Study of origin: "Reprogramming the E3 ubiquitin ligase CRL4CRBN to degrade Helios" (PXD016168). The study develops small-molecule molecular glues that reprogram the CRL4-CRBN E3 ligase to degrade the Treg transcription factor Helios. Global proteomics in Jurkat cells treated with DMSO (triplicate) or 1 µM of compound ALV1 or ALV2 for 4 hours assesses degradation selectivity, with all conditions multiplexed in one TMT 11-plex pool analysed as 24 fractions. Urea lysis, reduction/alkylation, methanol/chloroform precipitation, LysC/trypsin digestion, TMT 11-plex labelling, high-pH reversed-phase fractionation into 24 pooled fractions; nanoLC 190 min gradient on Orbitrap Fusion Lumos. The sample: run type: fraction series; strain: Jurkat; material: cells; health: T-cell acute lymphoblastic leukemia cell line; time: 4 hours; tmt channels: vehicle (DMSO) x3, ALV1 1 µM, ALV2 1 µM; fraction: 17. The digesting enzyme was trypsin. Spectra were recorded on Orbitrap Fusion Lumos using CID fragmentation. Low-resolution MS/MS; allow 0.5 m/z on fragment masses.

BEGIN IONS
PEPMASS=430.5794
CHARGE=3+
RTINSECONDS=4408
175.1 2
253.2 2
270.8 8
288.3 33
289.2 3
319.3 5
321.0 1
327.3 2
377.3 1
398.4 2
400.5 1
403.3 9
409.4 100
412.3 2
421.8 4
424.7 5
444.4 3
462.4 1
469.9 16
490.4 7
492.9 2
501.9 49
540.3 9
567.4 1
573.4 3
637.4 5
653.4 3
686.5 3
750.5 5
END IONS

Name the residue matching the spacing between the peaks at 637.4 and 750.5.
Spacing 113.1 -> leucine or isoleucine (L/I), residue mass 113.1.

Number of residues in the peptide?
Residue count: 8.

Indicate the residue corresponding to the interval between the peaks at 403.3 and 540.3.
Peak-to-peak difference 137.0; matches histidine (H), residue mass 137.1.

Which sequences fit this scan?
1. [+229.1629]-FIM[+15.9949]LHDIR	99%

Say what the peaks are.
501.9 (b6++) | 288.3 (y2) | 403.3 (y3) | 540.3 (y4) | 270.8 (y4++) | 490.4 (b2) | 750.5 (b4) | 637.4 (b3) | 424.7 (precursor-H2O+++) | 444.4 (b5++) | 653.4 (y5) | 492.9 (b6-H2O++) | 175.1 (y1) | 377.3 (b1)